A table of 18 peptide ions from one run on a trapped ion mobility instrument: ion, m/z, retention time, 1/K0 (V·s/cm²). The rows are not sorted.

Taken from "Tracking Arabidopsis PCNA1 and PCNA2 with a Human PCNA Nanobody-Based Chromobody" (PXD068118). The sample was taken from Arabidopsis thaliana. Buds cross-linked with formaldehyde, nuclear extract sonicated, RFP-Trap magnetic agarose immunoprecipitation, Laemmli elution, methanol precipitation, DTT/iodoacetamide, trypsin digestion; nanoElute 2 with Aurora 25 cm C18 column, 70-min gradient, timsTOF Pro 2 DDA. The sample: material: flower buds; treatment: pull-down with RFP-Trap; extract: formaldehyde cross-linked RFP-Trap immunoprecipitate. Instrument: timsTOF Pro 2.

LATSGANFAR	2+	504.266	18.2	0.826
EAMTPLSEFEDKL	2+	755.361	68.8	1.020
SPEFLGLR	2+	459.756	44.2	0.821
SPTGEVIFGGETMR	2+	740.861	43.4	1.007
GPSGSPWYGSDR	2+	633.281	21.9	0.903
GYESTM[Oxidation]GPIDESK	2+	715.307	15.5	0.954
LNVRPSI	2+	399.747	29.3	0.788
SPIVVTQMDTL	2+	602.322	60.7	0.900
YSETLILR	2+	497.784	37.4	0.844
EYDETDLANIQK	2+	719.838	28.1	0.987
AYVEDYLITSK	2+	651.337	43.2	0.965
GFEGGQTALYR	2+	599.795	25.2	0.900
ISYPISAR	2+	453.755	25.1	0.796
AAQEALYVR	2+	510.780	21.7	0.842
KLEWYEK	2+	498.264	20.2	0.844
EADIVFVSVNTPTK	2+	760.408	51.2	1.013
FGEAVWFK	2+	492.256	52.3	0.810
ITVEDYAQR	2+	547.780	21.3	0.863